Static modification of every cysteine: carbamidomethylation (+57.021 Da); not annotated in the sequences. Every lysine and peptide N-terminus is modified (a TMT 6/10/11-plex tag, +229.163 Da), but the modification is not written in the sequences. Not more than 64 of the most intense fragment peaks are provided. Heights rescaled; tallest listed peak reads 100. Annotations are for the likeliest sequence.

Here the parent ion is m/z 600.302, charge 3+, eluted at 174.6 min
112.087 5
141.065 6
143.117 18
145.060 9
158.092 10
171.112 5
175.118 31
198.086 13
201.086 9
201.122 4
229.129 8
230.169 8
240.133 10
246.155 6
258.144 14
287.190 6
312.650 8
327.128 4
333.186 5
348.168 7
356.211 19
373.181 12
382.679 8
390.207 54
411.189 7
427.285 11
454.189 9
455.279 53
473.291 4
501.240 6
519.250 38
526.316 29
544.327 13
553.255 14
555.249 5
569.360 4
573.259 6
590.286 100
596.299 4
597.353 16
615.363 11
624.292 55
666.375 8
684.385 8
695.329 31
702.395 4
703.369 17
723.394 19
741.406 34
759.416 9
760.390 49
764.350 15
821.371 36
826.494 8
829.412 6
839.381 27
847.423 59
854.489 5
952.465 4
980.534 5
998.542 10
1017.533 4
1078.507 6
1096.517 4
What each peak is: 175.118 -> y1+ +R; 246.155 -> y2+ +A; 333.186 -> y3+ +S; 390.207 -> y4+ +G; 519.250 -> y5+ +E; 590.286 -> y6+ +A; 703.369 -> y7+ +I; 760.390 -> y8+ +G; 847.423 -> y9+ +S; 1017.533 -> y11+ +GL; 287.190 -> b1+ +G; 454.189 -> b2+ +S[+79.9663]; 553.255 -> b3+ +V; 624.292 -> b4+ +A; 695.329 -> b5+ +A; 839.381 -> b7+ +SG; 952.465 -> b8+ +L; 1096.517 -> b10+ +SG; 158.092 -> y1-NH3+; 229.129 -> y2-NH3+; 373.181 -> y4-NH3+; 501.240 -> y5-H2O+; 573.259 -> y6-NH3+; 829.412 -> y9-H2O+; 356.211 -> b2-H3PO4+; 455.279 -> b3-H3PO4+; 526.316 -> b4-H3PO4+; 597.353 -> b5-H3PO4+; 684.385 -> b6-H3PO4+; 764.350 -> b6-H2O+; 741.406 -> b7-H3PO4+; 821.371 -> b7-H2O+; 854.489 -> b8-H3PO4+; 998.542 -> b10-H3PO4+; 1078.507 -> b10-H2O+; 596.299 -> a4+; 143.117 -> int(VA-CO); 145.060 -> int(SG); 171.112 -> int(VA); 201.086 -> int(AE); 201.122 -> int(LS); 240.133 -> int(SGL-H2O); 258.144 -> int(SGL); 112.087 -> Imm-R-NH3; 230.169 -> intact tag
First choice: GS[+79.9663]VAASGLSGIAEGSAR
Posterior probability: 99%
PTMs: phosphorylation on S2; Bonds covered: 16 of 16; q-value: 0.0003; Protein's organism: Chlamydomonas reinhardtii; Order not fixed by the main ion series: none

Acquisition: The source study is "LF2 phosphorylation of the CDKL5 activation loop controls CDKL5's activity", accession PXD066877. The sample is from Chlamydomonas reinhardtii. Recorded for this sample: method: TMT 6-plex, Q Exactive Plus. The proteins underwent trypsin digestion. The fragmentation method was HCD.